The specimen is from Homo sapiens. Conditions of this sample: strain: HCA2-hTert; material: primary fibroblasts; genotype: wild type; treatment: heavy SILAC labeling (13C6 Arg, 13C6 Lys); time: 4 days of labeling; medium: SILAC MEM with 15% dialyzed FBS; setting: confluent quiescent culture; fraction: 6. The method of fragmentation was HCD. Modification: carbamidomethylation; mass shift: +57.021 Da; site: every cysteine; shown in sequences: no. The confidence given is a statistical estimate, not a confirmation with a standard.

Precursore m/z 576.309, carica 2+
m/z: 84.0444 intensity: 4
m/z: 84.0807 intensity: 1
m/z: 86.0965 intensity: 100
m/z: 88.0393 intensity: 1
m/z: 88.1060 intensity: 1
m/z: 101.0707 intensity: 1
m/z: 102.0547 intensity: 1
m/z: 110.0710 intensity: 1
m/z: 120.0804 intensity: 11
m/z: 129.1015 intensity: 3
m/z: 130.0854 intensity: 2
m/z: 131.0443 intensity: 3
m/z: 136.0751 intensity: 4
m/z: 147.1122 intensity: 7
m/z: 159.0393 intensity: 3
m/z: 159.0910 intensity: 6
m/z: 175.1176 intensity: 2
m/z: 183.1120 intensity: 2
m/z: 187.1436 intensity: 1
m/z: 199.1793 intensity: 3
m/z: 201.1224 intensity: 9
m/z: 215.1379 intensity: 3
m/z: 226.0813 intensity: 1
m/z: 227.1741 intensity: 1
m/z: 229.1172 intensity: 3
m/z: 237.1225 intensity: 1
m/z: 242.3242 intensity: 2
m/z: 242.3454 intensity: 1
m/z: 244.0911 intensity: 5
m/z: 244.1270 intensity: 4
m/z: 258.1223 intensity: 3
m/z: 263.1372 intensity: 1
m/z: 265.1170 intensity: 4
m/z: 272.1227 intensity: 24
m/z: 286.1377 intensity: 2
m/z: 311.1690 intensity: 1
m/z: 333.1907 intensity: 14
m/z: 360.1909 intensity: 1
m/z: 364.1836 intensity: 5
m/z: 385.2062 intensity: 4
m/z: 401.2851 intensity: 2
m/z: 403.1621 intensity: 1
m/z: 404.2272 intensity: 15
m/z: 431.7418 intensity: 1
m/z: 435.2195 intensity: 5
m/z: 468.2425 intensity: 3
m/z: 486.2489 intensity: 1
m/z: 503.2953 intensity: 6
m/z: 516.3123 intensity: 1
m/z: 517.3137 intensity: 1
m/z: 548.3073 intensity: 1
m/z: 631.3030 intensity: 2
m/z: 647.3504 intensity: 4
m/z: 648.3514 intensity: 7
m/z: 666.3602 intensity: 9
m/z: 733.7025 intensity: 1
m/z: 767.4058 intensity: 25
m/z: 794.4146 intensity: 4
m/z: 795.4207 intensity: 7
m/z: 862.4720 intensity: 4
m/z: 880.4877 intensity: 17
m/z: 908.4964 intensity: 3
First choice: (carb)-DILTYVAWK (prob. 99%)
Modifications: carbamylation on the N-terminus
Elemental formula: C55H82N12O15
Calculated mass: 1150.6023 Da
Share of listed intensity explained: 78%
Cleavages seen: 8 of 8
Neutral mass: 1150.603 Da
Order not shown by the fragments: none
What each peak is: 84.08 [imm(K-NH3)]; 86.10 [imm(L/I)]; 88.04 [imm(D)]; 129.10 [y1-H2O]; 130.09 [y1-NH3]; 131.04 [a1]; 136.08 [imm(Y)]; 147.11 [y1]; 159.04 [b1]; 159.09 [imm(W)]; 187.14 [int LT-CO]; 199.18 [int IL-CO]; 215.14 [int LT]; 227.17 [int IL]; 237.12 [int TY-CO]; 244.13 [a2]; 258.12 [int AW]; 263.14 [int YV]; 265.12 [int TY]; 272.12 [b2]; 333.19 [y2]; 364.18 [int TYV]; 385.21 [b3]; 404.23 [y3]; 431.74 [y7-H2O++]; 435.22 [int TYVA]; 468.24 [b4-H2O]; 486.25 [b4]; 503.30 [y4]; 631.30 [b5-H2O]; 666.36 [y5]; 767.41 [y6]; 862.47 [y7-H2O]; 880.49 [y7]